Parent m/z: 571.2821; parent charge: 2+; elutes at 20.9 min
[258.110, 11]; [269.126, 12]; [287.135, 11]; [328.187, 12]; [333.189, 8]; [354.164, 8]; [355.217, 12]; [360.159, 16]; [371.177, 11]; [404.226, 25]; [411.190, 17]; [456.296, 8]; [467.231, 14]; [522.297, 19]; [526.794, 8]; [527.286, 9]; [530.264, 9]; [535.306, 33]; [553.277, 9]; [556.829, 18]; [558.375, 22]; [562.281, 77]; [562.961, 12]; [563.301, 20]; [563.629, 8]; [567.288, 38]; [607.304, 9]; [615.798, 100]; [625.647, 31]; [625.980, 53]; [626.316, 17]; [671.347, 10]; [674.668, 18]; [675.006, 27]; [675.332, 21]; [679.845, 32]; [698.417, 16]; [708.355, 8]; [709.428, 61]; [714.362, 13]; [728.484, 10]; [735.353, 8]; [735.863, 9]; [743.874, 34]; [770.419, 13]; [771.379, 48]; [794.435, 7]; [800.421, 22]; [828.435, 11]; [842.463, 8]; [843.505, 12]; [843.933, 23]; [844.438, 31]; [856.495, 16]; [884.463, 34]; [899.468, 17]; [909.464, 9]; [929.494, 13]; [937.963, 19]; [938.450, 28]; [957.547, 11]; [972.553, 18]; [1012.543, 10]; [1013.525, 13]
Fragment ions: {"y3": 333.189, "y4": 404.226, "y5": 567.288, "y6": 714.362, "y7": 771.379, "y8": 884.463, "b2": 258.110, "b3-NH3": 354.164, "b4-NH3": 411.190, "p-H2O 2+": 562.281}
Best hit: QELGFYATGR
P(correct): 90%
Modified residues: none
Molecular formula: C51H76N14O16
Explained intensity: 22%
Backbone bonds with an ion: 6 of 9
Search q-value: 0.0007
From protein: Small ribosomal subunit protein uS9 (rpsI, Q1DAU4)
Residues: 5-14
Specificity: one end was not made by the enzyme
Stretches of unproven order: Q1-E2, T8-R10

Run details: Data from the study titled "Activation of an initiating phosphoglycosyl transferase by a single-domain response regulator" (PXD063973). Organism(s): Myxococcus xanthus DK 1622. Recorded for this sample: strain: DK1622 background; material: cells. Protein cleavage by trypsin. MS instrument: Orbitrap Exploris 480 | fragmentation: HCD.